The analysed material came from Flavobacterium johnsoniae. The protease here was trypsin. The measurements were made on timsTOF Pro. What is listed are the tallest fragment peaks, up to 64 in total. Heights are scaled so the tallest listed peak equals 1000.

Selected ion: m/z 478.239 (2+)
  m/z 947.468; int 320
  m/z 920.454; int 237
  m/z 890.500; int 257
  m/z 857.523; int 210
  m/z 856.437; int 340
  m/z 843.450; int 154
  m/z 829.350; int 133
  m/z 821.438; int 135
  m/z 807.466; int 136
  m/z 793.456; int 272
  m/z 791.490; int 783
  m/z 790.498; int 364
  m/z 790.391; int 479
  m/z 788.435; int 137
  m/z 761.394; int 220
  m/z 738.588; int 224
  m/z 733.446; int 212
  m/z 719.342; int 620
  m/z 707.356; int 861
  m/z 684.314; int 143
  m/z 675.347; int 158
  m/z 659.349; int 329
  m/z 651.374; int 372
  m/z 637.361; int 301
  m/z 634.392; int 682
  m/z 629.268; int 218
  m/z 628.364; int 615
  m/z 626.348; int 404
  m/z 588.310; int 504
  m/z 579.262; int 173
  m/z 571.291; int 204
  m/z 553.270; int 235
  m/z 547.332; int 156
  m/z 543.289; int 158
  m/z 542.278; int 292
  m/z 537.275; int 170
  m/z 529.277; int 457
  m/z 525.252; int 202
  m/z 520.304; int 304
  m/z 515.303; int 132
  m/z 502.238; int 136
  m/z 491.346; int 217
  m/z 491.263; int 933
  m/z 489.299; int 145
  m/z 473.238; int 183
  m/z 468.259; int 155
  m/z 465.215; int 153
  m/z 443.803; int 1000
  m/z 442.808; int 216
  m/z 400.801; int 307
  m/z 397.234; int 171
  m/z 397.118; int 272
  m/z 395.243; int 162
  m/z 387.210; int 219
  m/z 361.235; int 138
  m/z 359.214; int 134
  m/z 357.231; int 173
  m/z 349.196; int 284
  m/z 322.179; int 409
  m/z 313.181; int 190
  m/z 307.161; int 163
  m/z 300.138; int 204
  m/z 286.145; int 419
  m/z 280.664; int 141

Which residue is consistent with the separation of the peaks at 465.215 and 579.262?
The gap comes to 114.047. The residue that fits is asparagine (N), residue mass 114.043.

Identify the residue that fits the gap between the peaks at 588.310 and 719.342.
Gap: 131.032 | Match: methionine (M) | Residue mass: 131.040

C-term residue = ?
Phenylalanine, F.

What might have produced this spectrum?
TFKNPMAF
Conf.: almost certain

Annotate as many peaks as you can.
{"b5-NH3(2+)": 286.145, "int(PMA)": 300.138, "b3-H2O": 359.214, "y4": 465.215, "b4": 491.263, "b5-NH3": 571.291, "y5": 579.262, "b5": 588.310, "y6": 707.356, "b6": 719.342, "b7": 790.391}